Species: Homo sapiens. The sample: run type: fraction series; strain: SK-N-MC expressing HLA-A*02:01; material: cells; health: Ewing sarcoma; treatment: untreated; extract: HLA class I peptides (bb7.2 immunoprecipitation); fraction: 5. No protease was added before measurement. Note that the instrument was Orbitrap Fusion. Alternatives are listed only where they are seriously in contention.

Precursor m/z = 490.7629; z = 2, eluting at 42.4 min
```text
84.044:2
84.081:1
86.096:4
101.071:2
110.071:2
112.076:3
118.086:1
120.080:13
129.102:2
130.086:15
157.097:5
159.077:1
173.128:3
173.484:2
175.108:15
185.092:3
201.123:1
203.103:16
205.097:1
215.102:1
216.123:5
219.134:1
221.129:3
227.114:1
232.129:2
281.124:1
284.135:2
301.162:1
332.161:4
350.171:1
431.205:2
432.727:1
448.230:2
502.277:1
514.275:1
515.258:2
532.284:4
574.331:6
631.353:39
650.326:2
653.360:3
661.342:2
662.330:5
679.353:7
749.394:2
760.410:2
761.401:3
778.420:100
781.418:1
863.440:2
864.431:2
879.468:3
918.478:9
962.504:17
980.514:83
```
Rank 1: TTFGSRVNV - very high
Modifications: none | Formula: C42H69N13O14 | Calculated monoisotopic mass: 979.5087 Da | Error: +2.6 ppm | Explained intensity: 72% | Backbone bonds with an ion: 7 of 8 | From protein: Disco-interacting protein 2 homolog B (DIP2B, Q9P265) | Neutral mass: 979.511 Da | Order not fixed by the main ion series: S5-R6
Peak identities:
- y1, 118.086
- immonium F, 120.080
- a2, 175.108
- b2-H2O, 185.092
- b2, 203.103
- int. FG, 205.097
- y2-NH3, 215.102
- y2, 232.129
- int. GSR, 301.162
- b3-H2O, 332.161
- b3, 350.171
- int. FGSR, 448.230
- y5, 574.331
- y6, 631.353
- b6, 650.326
- b7, 749.394
- y7-H2O, 760.410
- y7-NH3, 761.401
- y7, 778.420
- b8, 863.440
- y8, 879.468
- precursor, 980.514